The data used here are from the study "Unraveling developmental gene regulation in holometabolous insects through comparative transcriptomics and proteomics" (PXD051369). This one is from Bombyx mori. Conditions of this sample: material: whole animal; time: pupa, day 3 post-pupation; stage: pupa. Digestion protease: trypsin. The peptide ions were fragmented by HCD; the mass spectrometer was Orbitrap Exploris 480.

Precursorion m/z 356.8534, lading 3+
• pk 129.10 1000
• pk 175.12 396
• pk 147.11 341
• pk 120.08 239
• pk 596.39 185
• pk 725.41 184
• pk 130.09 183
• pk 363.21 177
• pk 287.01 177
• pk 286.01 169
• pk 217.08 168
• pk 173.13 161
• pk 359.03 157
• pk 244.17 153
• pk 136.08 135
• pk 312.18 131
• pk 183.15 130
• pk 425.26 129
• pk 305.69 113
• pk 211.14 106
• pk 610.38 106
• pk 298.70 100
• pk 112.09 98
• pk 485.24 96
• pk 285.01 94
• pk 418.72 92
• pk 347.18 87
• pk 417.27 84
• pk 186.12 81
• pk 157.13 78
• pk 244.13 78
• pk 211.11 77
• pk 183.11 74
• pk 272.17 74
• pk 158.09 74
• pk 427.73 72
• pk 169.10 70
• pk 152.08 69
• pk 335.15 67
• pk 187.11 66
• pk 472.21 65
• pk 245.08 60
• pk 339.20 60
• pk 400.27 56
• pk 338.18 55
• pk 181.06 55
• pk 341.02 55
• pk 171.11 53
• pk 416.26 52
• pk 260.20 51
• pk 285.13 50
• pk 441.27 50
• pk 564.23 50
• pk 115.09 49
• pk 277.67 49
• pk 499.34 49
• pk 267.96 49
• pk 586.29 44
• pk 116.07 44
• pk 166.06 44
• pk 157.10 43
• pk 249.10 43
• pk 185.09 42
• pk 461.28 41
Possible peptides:
1. VDEN(+0.98)GKIHR, 99%
PTMs: deamidation on N4
Elemental formula: C44H73N15O16
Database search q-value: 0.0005
Protein: Ubiquitin-ribosomal protein eS31 fusion protein (UBI2, Q9XXZ5)
Protein positions: 108-116
Organism: Bombyx mori
Order taken from the database: G5-K6
Peaks accounted for: 112.09 (Imm-R-NH3); 158.09 (y1-NH3); 175.12 (y1); 187.11 (a2); 305.69 (y5++); 312.18 (y2); 363.21 (y6++); 418.72 (y7-H2O++); 425.26 (y3); 427.73 (y7++); 485.24 (y8++); 610.38 (y5); 725.41 (y6)